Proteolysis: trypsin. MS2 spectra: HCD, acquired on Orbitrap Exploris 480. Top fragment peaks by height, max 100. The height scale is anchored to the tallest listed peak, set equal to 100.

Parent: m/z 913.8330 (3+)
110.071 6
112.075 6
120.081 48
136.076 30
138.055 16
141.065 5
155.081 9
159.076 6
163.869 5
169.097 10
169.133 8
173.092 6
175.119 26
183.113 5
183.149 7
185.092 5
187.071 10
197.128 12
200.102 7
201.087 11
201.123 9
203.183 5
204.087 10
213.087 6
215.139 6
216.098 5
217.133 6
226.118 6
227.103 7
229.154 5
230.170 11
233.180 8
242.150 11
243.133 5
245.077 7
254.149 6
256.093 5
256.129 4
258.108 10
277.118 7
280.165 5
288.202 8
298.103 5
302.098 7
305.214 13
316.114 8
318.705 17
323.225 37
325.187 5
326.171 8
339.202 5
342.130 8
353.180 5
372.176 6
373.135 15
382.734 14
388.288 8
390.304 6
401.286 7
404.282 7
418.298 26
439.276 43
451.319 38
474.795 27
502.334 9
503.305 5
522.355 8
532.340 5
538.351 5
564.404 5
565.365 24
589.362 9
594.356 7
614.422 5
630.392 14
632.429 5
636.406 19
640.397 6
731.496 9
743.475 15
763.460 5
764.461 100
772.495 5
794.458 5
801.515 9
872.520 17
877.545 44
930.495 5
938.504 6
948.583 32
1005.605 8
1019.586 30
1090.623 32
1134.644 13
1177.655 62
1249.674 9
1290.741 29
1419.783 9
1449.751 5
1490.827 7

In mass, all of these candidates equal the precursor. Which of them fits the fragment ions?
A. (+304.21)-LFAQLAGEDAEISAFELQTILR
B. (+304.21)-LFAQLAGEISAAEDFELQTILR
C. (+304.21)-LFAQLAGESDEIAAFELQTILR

Result: A, (+304.21)-LFAQLAGEDAEISAFELQTILR. Ion matches (b and y): 23 for A, 16 for B and 17 for C.

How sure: firm, 99%
Peak identities:
- Imm-F, 120.081
- internal-SA-H2O, 141.065
- internal-SA, 159.076
- internal-AE-CO, 173.092
- y1+, 175.119
- internal-IS-H2O, 183.113
- internal-GE, 187.071
- internal-TI-H2O, 197.128
- internal-AQ, 200.102
- internal-AE, 201.087
- internal-IS, 201.123
- internal-TI, 215.139
- internal-QL, 242.150
- internal-EI, 243.133
- internal-ED, 245.077
- internal-AGE, 258.108
- internal-FE, 277.118
- y2+, 288.202
- internal-EDA-H2O, 298.103
- internal-GED, 302.098
- intact tag, 305.214
- internal-EDA, 316.114
- internal-AGED, 373.135
- a1+, 390.304
- y3+, 401.286
- b1+, 418.298
- y4+, 502.334
- b2+, 565.365
- y5+, 630.392
- b3+, 636.406
- y6+, 743.475
- b4+, 764.461
- y7+, 872.520
- b5+, 877.545
- b6+, 948.583
- b7+, 1005.605
- y8+, 1019.586
- y9+, 1090.623
- b8+, 1134.644
- y10+, 1177.655
- b9+, 1249.674
- y11+, 1290.741
- y12+, 1419.783
- b11+, 1449.751
- y13+, 1490.827